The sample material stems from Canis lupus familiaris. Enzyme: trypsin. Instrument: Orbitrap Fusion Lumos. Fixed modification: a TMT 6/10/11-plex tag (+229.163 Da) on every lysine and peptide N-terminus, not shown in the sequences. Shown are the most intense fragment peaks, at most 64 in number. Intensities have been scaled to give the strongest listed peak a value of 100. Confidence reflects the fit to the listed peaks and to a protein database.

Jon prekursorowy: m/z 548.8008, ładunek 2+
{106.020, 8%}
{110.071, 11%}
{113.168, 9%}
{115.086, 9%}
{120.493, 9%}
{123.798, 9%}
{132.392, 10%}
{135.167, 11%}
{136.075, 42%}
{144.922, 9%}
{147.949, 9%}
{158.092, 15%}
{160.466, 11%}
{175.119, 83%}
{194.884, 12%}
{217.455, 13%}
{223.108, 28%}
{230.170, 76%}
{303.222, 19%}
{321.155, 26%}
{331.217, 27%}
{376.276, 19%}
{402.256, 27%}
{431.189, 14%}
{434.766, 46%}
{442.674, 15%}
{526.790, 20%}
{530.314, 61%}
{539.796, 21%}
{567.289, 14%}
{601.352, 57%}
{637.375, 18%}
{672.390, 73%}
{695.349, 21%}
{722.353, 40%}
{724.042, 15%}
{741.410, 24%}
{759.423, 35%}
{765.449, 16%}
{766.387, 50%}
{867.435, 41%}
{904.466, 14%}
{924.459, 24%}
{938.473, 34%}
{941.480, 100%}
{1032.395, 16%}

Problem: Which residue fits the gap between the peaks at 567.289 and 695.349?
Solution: With a residue mass of 128.059, glutamine (Q) matches the gap of 128.060.

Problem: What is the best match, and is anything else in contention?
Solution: TAQAASYR (firm, 99%)

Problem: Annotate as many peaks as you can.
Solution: immonium Y 136.075, y1-NH3+ 158.092, y1+ 175.119, tag ion 230.170, a1+ 303.222, y2-NH3+ 321.155, b1+ 331.217, b2+ 402.256, b3+ 530.314, precursor-H2O++ 539.796, y5+ 567.289, b4+ 601.352, b5+ 672.390, y6+ 695.349, b6-H2O+ 741.410, b6+ 759.423, y7+ 766.387

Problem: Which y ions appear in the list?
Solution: y1, y5, y6 and y7.

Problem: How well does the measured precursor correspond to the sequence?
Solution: The theoretical value, m/z 548.8011, yields a relative error of -0.5 ppm.

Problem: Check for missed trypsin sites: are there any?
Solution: It has none.